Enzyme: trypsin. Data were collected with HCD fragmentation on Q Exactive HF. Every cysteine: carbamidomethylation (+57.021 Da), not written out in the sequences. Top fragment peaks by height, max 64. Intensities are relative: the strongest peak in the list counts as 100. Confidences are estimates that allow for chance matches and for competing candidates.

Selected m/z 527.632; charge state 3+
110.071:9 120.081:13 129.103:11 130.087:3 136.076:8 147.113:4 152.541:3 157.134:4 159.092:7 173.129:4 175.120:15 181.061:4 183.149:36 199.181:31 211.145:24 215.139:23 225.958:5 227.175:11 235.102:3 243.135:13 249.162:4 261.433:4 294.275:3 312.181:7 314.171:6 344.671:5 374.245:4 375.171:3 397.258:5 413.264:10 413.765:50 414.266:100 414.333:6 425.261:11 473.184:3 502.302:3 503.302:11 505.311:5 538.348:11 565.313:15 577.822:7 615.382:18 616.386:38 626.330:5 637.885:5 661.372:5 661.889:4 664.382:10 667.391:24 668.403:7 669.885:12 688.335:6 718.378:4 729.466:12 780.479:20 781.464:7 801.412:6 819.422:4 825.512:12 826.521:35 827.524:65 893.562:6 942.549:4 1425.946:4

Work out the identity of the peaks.
- 175.12: y1 +R
- 312.18: y2 +H
- 425.26: y3 +I
- 538.35: y4 +I
- 667.39: y5 +E
- 780.48: y6 +L
- 893.56: y7 +L
- 577.82: y9++ +NM[Oxidation]
- 669.89: y11++ +AL
- 243.14: b2 +IE
- 314.17: b3 +A
- 688.34: b6 +LNM[Oxidation]
- 801.41: b7 +L
- 637.89: y11-CH4SO++
- 661.37: y11-NH3++
- 215.14: a2
- 375.17: internal LNM[Oxidation]
- 110.07: imm H

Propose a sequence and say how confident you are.
  IEALNM[Oxidation]LLEIIHR: high

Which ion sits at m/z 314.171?
m/z 314.171 is b3: the first 3 residues (IEA), charge 1+.

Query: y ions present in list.
y1, y2, y3, y4, y5, y6, y7, y9 and y11.